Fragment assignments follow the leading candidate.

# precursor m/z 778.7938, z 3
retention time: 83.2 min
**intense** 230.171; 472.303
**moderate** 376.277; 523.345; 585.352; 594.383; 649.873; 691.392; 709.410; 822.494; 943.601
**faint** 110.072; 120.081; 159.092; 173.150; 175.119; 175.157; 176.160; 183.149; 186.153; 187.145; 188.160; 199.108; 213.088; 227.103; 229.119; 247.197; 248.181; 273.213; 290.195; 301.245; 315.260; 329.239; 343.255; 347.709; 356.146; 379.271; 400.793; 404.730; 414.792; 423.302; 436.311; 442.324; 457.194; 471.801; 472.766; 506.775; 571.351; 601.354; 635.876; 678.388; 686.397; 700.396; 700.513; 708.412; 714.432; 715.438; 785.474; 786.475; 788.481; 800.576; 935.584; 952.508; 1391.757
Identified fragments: {"y1 +K(tmt)": 376.277, "y2 +F": 523.345, "y3 +A": 594.383, "y4 +N(deam)": 709.410, "y5 +L": 822.494, "y6 +I": 935.584, "y10": 1391.757, "b1 +(tmt)-L": 343.255, "b2 +K(tmt)": 700.513, "b3 2+ +G": 379.271, "b4 2+ +A": 414.792, "b5 +D": 943.601, "b5 2+": 472.303, "b7 2+ +PE": 585.352, "b8 2+ +E": 649.873, "b9 2+ +T": 700.396, "b9-H2O 2+": 691.392, "a1": 315.260, "int(PE-CO)": 199.108, "int(DP)": 213.088, "int(PE)": 227.103, "int(LN(deam))": 229.119, "int(PEE)": 356.146, "int(PEET)": 457.194, "int(K(tmt)GAD)": 601.354, "imm F": 120.081, "cleaved tag": 230.171}
Sequence: (tmt)-LK(tmt)GADPEETILN(deam)AFK(tmt), very strong, 99%
Theoretical neutral mass: 2333.3451 Da
Mass error: +6.2 ppm
Matched intensity: 72%
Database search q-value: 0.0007
Taxon: Mus musculus

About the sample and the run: The biological source of the sample is Mus musculus. Experimental condition: material: skeletal muscle. Proteins were cut into peptides with trypsin. Acquisition instrument: Q Exactive HF.